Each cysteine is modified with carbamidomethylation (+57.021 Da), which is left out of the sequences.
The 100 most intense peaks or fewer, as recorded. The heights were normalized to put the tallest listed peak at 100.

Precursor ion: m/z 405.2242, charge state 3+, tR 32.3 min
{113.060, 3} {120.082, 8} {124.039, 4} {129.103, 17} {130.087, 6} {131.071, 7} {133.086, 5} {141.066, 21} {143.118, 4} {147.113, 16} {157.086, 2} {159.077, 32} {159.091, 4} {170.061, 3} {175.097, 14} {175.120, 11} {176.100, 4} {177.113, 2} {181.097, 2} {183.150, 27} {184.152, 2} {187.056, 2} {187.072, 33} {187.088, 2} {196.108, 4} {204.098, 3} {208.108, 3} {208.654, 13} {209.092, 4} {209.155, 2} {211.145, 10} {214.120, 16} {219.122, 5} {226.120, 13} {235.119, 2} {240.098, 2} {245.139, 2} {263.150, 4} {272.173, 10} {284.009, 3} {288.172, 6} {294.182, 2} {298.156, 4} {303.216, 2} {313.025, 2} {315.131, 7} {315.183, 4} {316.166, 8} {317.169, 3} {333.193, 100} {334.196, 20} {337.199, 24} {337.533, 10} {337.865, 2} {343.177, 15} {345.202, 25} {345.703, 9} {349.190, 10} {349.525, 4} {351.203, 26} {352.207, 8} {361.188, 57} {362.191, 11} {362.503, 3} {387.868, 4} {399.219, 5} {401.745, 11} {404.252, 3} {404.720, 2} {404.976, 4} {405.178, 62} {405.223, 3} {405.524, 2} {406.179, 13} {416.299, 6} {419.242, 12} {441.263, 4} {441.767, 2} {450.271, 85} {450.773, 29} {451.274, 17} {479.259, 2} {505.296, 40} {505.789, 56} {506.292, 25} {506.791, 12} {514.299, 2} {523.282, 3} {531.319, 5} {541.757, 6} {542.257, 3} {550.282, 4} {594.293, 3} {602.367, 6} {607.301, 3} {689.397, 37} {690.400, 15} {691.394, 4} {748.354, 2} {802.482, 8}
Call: GEQPISADLKR
Estimated confidence: very strong
Mods: none
Calculated monoisotopic mass: 1212.6463 Da
Precursor mass error: +3.7 ppm
Intensity explained: 46%
Protein match: Son of sevenless homolog 2 (SOS2, Q07890)
Position in protein: 664-674
Measured neutral mass: 1212.651 Da
Stretches of unproven order: G1-E2, A7-D8
Identified fragments: 159.077: a2 | 175.120: y1 | 183.150: int PI-CO | 184.152: int PI-CO M+1 | 187.072: b2 | 208.654: y3++ | 209.155: y3++ M+1 | 211.145: int PI | 226.120: int QP | 303.216: y2 | 315.131: b3 | 345.202: y6++ | 345.703: y6++ M+1 | 399.219: parent-H2O+++ | 401.745: y7++ | 405.223: parent+++ | 416.299: y3 | 441.263: y8-H2O++ | 441.767: y8-H2O++ M+1 | 450.271: y8++ | 450.773: y8++ M+1 | 451.274: y8++ M+2 | 505.296: y9-H2O++ | 505.789: y9-NH3++ | 506.292: y9-NH3++ M+1 | 506.791: y9-NH3++ M+2 | 514.299: y9++ | 594.293: b6-H2O | 602.367: y5 | 689.397: y6 | 690.400: y6 M+1 | 802.482: y7

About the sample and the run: The sample comes from Homo sapiens. Digest: trypsin. Fragmented by HCD.